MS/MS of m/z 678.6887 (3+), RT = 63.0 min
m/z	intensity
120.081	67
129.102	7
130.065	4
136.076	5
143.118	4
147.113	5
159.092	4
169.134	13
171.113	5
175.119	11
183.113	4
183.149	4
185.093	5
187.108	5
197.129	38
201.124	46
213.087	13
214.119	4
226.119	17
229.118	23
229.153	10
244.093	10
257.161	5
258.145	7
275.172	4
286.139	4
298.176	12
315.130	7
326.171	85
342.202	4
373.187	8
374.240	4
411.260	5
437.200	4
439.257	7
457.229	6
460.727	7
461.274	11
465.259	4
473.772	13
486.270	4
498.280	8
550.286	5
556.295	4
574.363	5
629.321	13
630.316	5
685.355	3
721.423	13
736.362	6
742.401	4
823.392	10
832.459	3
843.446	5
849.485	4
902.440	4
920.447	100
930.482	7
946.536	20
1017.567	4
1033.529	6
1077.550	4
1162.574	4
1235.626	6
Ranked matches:
  DLIDVNEAFAPQFLSVQK (99%)
Modified residues: none | Elemental formula: C93H144N22O29 | Error: -1.3 ppm | Matched intensity: 37% | Bonds covered: 13 of 17 | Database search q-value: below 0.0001 | Precursor neutral mass: 2033.044 Da | Specificity: one end was not made by the enzyme
Annotated peaks:
147.11 y1
275.17 y2
374.24 y3
461.27 y4
574.36 y5
721.42 y6
849.49 y7
946.54 y8
473.77 y8^2+
1017.57 y9
229.12 b2
342.20 b3
457.23 b4
556.30 b5
129.10 y1-H2O
257.16 y2-H2O
258.15 y2-NH3
832.46 y7-NH3
465.26 y8-NH3^2+
201.12 a2
315.13 internal-NEA
373.19 internal-PQF
486.27 internal-PQFL
120.08 Imm-F

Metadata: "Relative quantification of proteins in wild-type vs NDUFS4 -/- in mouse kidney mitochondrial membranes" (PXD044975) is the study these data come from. Sample species: Mus musculus. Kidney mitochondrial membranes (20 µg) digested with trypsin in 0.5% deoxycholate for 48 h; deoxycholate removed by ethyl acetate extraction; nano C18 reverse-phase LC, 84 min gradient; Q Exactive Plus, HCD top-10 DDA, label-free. Experimental condition: material: kidney mitochondrial membranes; genotype: wild type; health: healthy; time: age 4-5 weeks. Proteins were proteolysed with trypsin. Dissociation method: HCD.